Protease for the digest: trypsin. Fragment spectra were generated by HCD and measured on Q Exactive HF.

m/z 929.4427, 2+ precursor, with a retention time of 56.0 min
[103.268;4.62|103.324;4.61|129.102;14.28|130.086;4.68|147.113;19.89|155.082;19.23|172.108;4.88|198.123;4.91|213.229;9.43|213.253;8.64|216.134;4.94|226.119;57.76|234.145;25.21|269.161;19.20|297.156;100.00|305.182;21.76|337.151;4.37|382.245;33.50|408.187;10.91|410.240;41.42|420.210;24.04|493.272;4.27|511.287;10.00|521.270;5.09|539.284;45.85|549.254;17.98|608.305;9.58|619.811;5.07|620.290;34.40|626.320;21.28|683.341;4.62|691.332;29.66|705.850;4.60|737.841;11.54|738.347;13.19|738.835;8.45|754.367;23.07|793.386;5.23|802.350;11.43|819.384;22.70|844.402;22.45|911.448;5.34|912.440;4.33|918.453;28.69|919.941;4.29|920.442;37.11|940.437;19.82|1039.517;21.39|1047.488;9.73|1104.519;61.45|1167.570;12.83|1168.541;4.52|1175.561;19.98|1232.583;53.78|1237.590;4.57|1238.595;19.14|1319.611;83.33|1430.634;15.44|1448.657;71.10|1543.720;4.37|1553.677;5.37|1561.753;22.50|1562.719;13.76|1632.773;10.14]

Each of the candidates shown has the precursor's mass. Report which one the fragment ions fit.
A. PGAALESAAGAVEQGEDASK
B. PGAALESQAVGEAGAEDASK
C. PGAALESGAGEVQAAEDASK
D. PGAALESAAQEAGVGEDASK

C, i.e. PGAALESGAGEVQAAEDASK. Count of matched b and y ions: 17 for A, 21 for B, 29 for C and 17 for D.

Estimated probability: 99%
Annotated peaks:
- 129.102: y1-18
- 130.086: y1-17
- 147.113: y1
- 155.082: b2
- 198.123: a3
- 216.134: y2-18
- 226.119: b3
- 234.145: y2
- 269.161: a4
- 297.156: b4
- 305.182: y3
- 382.245: a5
- 410.240: b5
- 420.210: y4
- 511.287: a6
- 521.270: b6-18
- 539.284: b6
- 549.254: y5
- 608.305: b7-18
- 620.290: y6
- 626.320: b7
- 683.341: b8
- 691.332: y7
- 754.367: b9
- 793.386: b10-18
- 802.350: y8-17
- 819.384: y8
- 912.440: a11
- 918.453: y9
- 920.442: p-18^2+
- 940.437: b11
- 1039.517: b12
- 1047.488: y10
- 1104.519: y11
- 1167.570: b13
- 1175.561: y12
- 1232.583: y13
- 1238.595: b14
- 1319.611: y14
- 1430.634: y15-18
- 1448.657: y15
- 1543.720: y16-18
- 1561.753: y16
- 1632.773: y17